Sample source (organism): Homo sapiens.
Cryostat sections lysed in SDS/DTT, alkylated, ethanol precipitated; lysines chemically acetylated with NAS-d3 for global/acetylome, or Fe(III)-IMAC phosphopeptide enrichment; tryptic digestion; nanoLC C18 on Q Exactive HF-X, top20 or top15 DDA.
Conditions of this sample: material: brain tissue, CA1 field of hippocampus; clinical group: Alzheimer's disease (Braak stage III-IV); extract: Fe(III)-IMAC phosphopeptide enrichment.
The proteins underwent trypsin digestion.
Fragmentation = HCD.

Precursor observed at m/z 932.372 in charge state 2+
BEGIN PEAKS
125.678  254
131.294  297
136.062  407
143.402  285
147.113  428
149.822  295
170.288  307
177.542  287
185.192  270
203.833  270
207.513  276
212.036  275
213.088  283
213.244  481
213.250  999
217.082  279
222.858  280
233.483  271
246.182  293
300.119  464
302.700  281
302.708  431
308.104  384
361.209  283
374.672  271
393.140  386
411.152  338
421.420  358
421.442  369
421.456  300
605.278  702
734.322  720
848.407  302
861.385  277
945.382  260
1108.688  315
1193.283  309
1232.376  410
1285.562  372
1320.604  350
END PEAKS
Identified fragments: 734.322 = y6+, 605.278 = y5+, 300.119 = b3-H2O+, 147.113 = y1+, 246.182 = y2+, 361.209 = y3+, 217.082 = b2+
Putative peptide: ESTES[Phospho]SNTTIEDEDVK
How sure: 30%
Could also be: ESTESSNT[Phospho]TIEDEDVK, 25%; ESTESS[Phospho]NTTIEDEDVK, 15%; ESTESSNTT[Phospho]IEDEDVK, 10%
These differ only in where the modification sits.
Neutral mass: 1862.729 Da